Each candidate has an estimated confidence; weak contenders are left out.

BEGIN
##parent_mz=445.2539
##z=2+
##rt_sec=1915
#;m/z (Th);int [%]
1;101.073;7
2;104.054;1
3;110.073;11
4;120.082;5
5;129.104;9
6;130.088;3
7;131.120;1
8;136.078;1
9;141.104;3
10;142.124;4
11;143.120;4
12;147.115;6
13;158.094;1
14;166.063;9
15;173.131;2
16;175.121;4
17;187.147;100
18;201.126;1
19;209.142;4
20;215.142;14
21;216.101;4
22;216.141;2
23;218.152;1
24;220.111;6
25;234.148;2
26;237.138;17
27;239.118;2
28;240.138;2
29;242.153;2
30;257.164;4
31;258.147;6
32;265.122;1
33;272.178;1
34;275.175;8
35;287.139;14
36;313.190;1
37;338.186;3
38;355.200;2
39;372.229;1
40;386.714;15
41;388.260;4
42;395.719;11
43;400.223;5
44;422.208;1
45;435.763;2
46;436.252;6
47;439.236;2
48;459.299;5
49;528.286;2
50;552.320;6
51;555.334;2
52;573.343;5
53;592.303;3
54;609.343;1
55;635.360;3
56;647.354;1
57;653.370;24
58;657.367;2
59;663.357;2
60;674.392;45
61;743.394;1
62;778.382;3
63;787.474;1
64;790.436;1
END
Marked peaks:
y5: 653.370
b2: 237.138
y6-H2O^2+: 386.714
imm(H): 110.073
y6^2+: 395.719
precursor-H2O^2+: 436.252
b5: 552.320
a2: 209.142
y1: 175.121
y5-H2O: 635.360
b3: 338.186
y3: 439.236
imm(Y): 136.078
y6: 790.436
y3-NH3: 422.208
y1-NH3: 158.094
Peptide: VHTITYR - very high, 99%
PTMs: none
Monoisotopic mass: 888.4818 Da
Mass error: +12.9 ppm
Cleavages seen: 6 of 6
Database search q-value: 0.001
Cleavage: one end was not made by the enzyme
Order not shown by the fragments: none

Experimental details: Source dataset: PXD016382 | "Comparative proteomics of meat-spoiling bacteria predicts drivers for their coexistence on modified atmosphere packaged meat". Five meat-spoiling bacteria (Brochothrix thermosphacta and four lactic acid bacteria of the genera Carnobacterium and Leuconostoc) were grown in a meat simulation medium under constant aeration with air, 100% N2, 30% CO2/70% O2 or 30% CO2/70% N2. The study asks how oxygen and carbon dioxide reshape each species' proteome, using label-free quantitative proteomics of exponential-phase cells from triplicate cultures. Experimental condition: material: bacterial cells; medium: meat simulation medium; time: exponential growth phase. Enzyme: trypsin. Instrument used: Q Exactive HF-X. Fragmentation used: HCD.